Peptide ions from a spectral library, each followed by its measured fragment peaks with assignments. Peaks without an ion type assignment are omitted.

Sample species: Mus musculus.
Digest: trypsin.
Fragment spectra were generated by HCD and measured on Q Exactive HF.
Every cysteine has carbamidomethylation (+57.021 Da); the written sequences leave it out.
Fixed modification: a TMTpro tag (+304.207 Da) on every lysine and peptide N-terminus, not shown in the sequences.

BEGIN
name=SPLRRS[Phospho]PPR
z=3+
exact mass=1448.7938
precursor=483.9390
157.108(22) [y(1)-H2O]
158.092(11) [y(1)-NH3]
175.119(79) [y(1)]
255.145(16) [y(2)-NH3]
272.172(14) [y(2)]
305.215(15) [intact tag]
351.214(29) [y(3)-H2O]
352.198(11) [y(3)-NH3]
369.224(100) [y(3)]
379.746(14) [b(4)²⁺]
392.246(71) [b(1)]
438.246(35) [y(4)-H3PO4]
449.284(15) [b(5)-NH3²⁺]
451.280(65) [parent-H3PO4³⁺]
492.308(14) [b(6)-H3PO4²⁺]
602.384(12) [b(3)]
END
Confidence in the match: high, 99%